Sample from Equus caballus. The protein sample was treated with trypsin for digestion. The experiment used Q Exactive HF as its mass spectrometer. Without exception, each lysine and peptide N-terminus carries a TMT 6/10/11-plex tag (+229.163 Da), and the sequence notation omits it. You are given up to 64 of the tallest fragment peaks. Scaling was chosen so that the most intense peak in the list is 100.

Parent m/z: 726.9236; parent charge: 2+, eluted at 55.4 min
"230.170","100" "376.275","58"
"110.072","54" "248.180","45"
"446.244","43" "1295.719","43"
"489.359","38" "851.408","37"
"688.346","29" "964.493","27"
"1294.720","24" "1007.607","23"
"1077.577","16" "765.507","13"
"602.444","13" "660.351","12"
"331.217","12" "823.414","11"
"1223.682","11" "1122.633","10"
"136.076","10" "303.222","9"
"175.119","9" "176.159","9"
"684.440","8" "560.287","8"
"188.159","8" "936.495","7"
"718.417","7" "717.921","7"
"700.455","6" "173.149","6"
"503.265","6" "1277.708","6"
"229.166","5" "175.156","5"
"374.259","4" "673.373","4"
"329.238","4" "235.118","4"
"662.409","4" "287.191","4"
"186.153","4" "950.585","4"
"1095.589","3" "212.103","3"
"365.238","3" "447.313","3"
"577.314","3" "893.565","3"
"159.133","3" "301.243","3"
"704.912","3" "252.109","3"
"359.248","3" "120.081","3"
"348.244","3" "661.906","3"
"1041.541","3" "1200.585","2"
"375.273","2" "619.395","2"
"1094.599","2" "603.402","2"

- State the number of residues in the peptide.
  9 residues long.

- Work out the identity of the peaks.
  376.275 [y1 +K]; 489.359 [y2 +L]; 602.444 [y3 +I]; 765.507 [y4 +Y]; 893.565 [y5 +Q]; 950.585 [y6 +G]; 1007.607 [y7 +G]; 1122.633 [y8 +D]; 331.217 [b1 +T]; 446.244 [b2 +D]; 503.265 [b3 +G]; 560.287 [b4 +G]; 688.346 [b5 +Q]; 851.408 [b6 +Y]; 964.493 [b7 +I]; 1077.577 [b8 +L]; 359.248 [y1-NH3]; 303.222 [a1]; 660.351 [a5]; 823.414 [a6]; 936.495 [a7]; 717.921 [precursor-H2O²⁺]; 718.417 [precursor-NH3²⁺]; 136.076 [immonium Y]; 230.170 [intact tag]

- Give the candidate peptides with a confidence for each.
  TDGGQYILK
Estimated probability: 0.99

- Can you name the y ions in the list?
  y1, y2, y3, y4, y5, y6, y7 and y8.